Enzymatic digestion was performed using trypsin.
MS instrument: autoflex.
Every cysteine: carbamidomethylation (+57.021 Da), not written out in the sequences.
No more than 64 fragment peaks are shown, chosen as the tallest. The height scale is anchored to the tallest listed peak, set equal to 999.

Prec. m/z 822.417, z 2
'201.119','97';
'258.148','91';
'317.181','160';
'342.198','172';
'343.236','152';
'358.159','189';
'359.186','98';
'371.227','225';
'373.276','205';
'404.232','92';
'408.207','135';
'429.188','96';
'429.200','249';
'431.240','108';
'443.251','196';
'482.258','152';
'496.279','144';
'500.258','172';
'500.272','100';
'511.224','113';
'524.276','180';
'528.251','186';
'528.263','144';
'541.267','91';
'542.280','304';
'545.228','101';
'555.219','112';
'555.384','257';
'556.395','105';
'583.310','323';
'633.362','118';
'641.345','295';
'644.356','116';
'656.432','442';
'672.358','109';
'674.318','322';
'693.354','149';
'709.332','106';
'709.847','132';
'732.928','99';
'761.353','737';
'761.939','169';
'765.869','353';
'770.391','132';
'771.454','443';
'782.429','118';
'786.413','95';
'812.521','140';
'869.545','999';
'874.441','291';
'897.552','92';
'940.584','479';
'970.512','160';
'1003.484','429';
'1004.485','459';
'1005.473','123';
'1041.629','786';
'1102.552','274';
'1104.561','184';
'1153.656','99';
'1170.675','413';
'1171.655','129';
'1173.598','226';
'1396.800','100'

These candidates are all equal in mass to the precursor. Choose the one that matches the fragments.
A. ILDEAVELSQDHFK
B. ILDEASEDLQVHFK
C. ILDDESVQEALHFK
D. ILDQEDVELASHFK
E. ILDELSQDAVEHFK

Select A (ILDEAVELSQDHFK).

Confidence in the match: 99%
Matched peaks: 342.20: b(3), 358.16: int(LDE), 429.20: int(LDEA), 431.24: y(3), 524.28: b(5)-18, 528.25: y(4)-18, 542.28: b(5), 641.35: b(6), 674.32: y(5), 709.33: y(12)^2, 761.35: y(6), 765.87: y(13)^2, 770.39: b(7), 874.44: y(7), 970.51: b(9), 1003.48: y(8), 1004.49: y(8)+i, 1102.55: y(9), 1173.60: y(10)